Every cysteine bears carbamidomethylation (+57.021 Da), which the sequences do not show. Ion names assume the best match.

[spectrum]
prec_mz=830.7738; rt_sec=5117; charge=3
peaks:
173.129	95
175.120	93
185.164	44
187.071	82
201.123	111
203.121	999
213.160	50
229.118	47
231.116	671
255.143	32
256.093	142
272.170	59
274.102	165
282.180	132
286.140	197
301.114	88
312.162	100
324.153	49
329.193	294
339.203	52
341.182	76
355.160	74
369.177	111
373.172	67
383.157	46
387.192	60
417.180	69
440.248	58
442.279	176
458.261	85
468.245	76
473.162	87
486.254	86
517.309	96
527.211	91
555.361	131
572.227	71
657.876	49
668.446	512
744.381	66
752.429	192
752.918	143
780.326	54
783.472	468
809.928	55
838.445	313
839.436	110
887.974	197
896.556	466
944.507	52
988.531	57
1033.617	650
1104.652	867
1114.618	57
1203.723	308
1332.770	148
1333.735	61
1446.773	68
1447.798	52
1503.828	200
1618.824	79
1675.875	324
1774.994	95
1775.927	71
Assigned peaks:
mz,ion
175.120,y1
272.170,y2
329.193,y3
442.279,y4
555.361,y5
668.446,y6
783.472,y7
896.556,y8
1033.617,y9
517.309,y9 2+
1104.652,y10
1203.723,y11
1332.770,y12
1503.828,y14
809.928,y15 2+
1675.875,y16
838.445,y16 2+
887.974,y17 2+
944.507,y18 2+
231.116,b2
255.143,y2-NH3
312.162,y3-NH3
657.876,y12-H2O 2+
203.121,a2
173.129,internal-SL-CO
185.164,internal-LV-CO
187.071,internal-GE
201.123,internal-SL
213.160,internal-LV
229.118,internal-EV
256.093,internal-GES-H2O
274.102,internal-GES
286.140,internal-VGE
301.114,internal-GNE
373.172,internal-VGES
417.180,internal-MVGE
Leading candidate: VMVGESLVGDGNEVAHIDLIIGPR - confident
Modifications: none
Monoisotopic mass: 2489.2948 Da
Error: +1.9 ppm
Bonds covered: 18 of 23
Observed mass: 2489.300 Da

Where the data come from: Taxonomy: Hyphomicrobium sp. MC8b. Experimental condition: strain: MC8b; material: cells; medium: mineral minimal medium; time: exponential phase; genome: PRJEB40967. For digestion, trypsin was used. Run on Q Exactive HF.